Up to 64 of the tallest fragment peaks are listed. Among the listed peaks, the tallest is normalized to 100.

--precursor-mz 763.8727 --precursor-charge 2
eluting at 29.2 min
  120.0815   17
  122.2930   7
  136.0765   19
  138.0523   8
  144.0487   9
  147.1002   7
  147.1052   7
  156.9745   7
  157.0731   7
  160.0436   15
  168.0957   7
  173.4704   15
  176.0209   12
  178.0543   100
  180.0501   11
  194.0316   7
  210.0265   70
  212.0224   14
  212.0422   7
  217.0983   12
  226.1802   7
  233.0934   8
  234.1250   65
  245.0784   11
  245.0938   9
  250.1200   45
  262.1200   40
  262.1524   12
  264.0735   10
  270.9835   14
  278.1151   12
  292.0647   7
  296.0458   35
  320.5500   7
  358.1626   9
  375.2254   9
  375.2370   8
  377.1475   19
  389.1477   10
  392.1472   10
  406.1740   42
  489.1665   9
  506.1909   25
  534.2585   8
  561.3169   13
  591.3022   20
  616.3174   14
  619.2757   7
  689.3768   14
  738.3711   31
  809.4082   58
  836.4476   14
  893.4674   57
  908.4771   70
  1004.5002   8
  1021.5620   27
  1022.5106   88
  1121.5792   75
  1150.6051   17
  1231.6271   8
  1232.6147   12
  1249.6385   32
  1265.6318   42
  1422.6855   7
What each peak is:
375.2254 → y3
591.3022 → y5
738.3711 → y6
809.4082 → y7
908.4771 → y8
1021.5620 → y9
1150.6051 → y10
1265.6318 → y11
262.1200 → b2
377.1475 → b3
506.1909 → b4
619.2757 → b5
245.0938 → b2-17
489.1665 → b4-17
234.1250 → a2
358.1626 → int. DEI
392.1472 → int. FDE
120.0815 → imm(F)
Best hit: NFDEIVAFSEVEK [confident]
Error: +0.5 ppm
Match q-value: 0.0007
Protein match: Putative ATP-binding protein Wzt of ABC-transporter involved in LPS biosynthesis (wzt, Q1Q6Z5)
Location: 147-159
Precursor neutral mass: 1525.731 Da
Likely interfering peptide: NYQVEGFQWLSR (2+), giving y2 262.1524, b2 278.1151, y3 375.2370, b3 406.1740, y4 561.3169, y5 689.3768, y6 836.4476, y7 893.4674, y8 1022.5106, y9 1121.5792, y10 1249.6385

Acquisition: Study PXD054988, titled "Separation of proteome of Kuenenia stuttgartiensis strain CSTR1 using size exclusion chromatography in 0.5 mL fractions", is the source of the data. Derived from Candidatus Kuenenia stuttgartensis. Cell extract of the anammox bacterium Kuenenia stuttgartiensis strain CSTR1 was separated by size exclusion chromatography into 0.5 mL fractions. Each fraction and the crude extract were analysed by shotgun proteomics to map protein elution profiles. The sample: run type: fraction series; strain: CSTR1; material: cell extract; extract: size exclusion fraction F4 (0.5 mL); fraction: F4. Digestion of the proteins employed trypsin. Measured on Orbitrap Fusion (HCD).